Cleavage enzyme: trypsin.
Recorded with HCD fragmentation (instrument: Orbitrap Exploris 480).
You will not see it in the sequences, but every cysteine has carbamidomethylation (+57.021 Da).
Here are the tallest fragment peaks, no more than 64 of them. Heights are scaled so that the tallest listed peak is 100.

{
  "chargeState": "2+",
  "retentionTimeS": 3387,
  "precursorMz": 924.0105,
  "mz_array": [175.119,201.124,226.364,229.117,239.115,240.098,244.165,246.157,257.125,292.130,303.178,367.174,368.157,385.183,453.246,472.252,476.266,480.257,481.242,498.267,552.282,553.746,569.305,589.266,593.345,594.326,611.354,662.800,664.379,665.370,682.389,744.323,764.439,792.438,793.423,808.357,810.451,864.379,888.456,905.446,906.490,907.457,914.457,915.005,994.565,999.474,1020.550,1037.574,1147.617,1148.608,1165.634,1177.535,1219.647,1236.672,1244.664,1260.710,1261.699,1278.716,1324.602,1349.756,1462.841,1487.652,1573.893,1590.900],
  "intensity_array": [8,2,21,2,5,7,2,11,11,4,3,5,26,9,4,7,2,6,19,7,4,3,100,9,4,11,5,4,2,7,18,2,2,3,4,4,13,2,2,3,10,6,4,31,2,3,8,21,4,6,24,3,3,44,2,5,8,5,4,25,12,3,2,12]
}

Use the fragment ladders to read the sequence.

At charge 2+, a precursor m/z of 924.0105 gives a neutral mass of 1846.006 Da.

y ladder as read from the C-terminus, with water plus a proton (19.018) as the base:
y1 175.119: +156.101 = R
y2 246.157: +71.038 = A
y4 472.252: +226.095 = a gap (could be E + P, in either order)
y5 569.305: +97.053 = P
y ion 1236.672: +667.367 = an open gap
y ion 1349.756: +113.084 = L/I
y ion 1462.841: +113.085 = L/I
y ion 1590.900: +128.059 = Q
Beyond the last y ion, up to the whole peptide (MH+): 256.11 = a gap consistent with Q + Q

In the b series, reading runs from the N-terminus and begins at a proton (1.007):
b2 257.125: +256.118 = a gap consistent with Q + Q
b3 385.183: +128.058 = Q
b4 498.267: +113.084 = L/I
b5 611.354: +113.087 = L/I
b6 682.389: +71.035 = A
b7 810.451: +128.062 = Q
b9 1037.574: +227.123 = a gap (could be A + R, or L/I + N, or Q + V, in either order)
b10 1165.634: +128.060 = Q
b11 1278.716: +113.082 = L/I

Together the steps give {256.118}QLLAQ{227.123}QLP{226.095}AR, with each open stretch written as its mass. L is written for L/I.

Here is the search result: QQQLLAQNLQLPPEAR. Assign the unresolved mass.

- QQ: calculated 256.117, observed 256.118
- NL: calculated 227.127, observed 227.123
- PE: calculated 226.095, observed 226.095
Total: 1846.006 Da calculated, 1846.006 Da from the precursor.

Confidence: very high
Fragment matches:
- 175.119: y1
- 246.157: y2
- 472.252: y4
- 569.305: y5
- 1236.672: y11
- 1349.756: y12
- 1462.841: y13
- 1590.900: y14
- 257.125: b2
- 385.183: b3
- 498.267: b4
- 611.354: b5
- 682.389: b6
- 810.451: b7
- 1037.574: b9
- 1165.634: b10
- 1278.716: b11
- 552.282: y5-NH3
- 1219.647: y11-NH3
- 239.115: b2-H2O
- 240.098: b2-NH3
- 367.174: b3-H2O
- 368.157: b3-NH3
- 480.257: b4-H2O
- 481.242: b4-NH3
- 593.345: b5-H2O
- 594.326: b5-NH3
- 664.379: b6-H2O
- 792.438: b7-H2O
- 793.423: b7-NH3
- 907.457: b8-NH3
- 1020.550: b9-NH3
- 1147.617: b10-H2O
- 1148.608: b10-NH3
- 1260.710: b11-H2O
- 1261.699: b11-NH3
- 915.005: parent-H2O++